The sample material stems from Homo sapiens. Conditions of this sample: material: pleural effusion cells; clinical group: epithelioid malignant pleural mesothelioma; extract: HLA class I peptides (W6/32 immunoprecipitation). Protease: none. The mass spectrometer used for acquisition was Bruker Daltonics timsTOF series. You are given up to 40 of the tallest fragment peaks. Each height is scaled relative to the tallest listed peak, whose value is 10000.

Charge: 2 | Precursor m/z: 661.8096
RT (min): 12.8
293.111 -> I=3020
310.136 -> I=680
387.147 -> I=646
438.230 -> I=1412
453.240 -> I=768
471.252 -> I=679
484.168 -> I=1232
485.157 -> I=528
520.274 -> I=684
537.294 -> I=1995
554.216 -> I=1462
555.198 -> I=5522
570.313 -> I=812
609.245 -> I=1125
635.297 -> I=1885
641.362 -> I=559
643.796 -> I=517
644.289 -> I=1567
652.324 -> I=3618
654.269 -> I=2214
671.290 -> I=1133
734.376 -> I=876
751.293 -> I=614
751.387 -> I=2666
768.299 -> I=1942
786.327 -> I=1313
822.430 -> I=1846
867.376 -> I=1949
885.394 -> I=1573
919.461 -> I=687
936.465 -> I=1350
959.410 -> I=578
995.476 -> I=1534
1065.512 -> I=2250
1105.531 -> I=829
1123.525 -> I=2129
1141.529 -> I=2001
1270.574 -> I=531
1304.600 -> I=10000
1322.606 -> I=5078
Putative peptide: QEENAVDVKQY
Conf.: 99%
Other contenders: n/a
Modified residues: none
Formula: C56H87N15O22
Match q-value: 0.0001
Protein match: Folliculin-interacting protein 1 (FNIP1, Q8TF40)
Protein positions: 656-666
Organism: Homo sapiens
Ions assigned:
555.198: b5-NH3
1322.606: precursor
652.324: y5
293.111: y2-NH3
751.387: y6
1065.512: y9
654.269: b6-NH3
1123.525: b10-H2O
1141.529: b10
537.294: y4
867.376: b8-H2O
768.299: b7-H2O
635.297: y5-NH3
822.430: y7
885.394: b8
995.476: b9-H2O
554.216: b5-H2O
438.230: y3
936.465: y8
786.327: b7
484.168: b4-NH3
671.290: b6
734.376: y6-NH3
919.461: y8-NH3
520.274: y4-NH3
310.136: y2
471.252: internal DVKQ
387.147: b3